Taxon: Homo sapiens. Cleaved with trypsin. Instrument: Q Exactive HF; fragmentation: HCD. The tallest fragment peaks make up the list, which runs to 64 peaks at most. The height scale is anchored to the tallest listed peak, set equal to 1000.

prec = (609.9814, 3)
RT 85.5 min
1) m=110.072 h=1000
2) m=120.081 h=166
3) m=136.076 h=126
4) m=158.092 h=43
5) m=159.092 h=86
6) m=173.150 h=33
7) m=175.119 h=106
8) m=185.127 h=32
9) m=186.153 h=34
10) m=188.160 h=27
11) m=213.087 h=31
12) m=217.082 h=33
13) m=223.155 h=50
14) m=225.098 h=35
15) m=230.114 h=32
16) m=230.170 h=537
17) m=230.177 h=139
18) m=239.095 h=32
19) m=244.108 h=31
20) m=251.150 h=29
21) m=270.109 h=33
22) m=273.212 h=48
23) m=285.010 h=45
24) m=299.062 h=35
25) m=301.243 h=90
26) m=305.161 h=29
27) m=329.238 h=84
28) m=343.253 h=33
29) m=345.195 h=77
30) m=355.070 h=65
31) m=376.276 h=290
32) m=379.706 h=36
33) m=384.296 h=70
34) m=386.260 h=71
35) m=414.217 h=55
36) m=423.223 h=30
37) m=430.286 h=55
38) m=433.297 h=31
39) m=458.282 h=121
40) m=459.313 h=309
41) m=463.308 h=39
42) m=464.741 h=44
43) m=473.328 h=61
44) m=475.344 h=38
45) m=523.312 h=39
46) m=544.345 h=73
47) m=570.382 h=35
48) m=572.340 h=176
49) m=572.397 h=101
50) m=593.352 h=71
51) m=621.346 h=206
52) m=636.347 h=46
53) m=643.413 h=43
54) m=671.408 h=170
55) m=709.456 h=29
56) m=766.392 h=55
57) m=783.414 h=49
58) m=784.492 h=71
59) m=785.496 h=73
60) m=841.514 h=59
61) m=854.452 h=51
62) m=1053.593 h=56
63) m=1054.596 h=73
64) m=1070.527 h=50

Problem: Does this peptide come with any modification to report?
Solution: Yes, namely a TMT 6/10/11-plex tag on the N-terminus and deamidation on N1.

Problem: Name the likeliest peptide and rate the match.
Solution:
- (+229.16)-N(+0.98)LYHSEAFSINFR (0.99)

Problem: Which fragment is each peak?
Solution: 110.07: immonium H | 230.17: whole tag | 621.35: b3+ | 120.08: immonium F | 136.08: immonium Y | 458.28: b2+ | 175.12: y1+ | 345.20: b1+ | 593.35: a3+ | 430.29: a2+ | 766.39: y6-NH3+ | 414.22: b5-H2O++ | 854.45: y7+ | 1070.53: y9+ | 783.41: y6+ | 636.35: y5+ | 158.09: y1-NH3+ | 379.71: b4++ | 225.10: int. HS | 217.08: int. SE | 423.22: b5++ | 305.16: y2-NH3+

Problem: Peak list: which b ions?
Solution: b1, b2, b3, b4 and b5.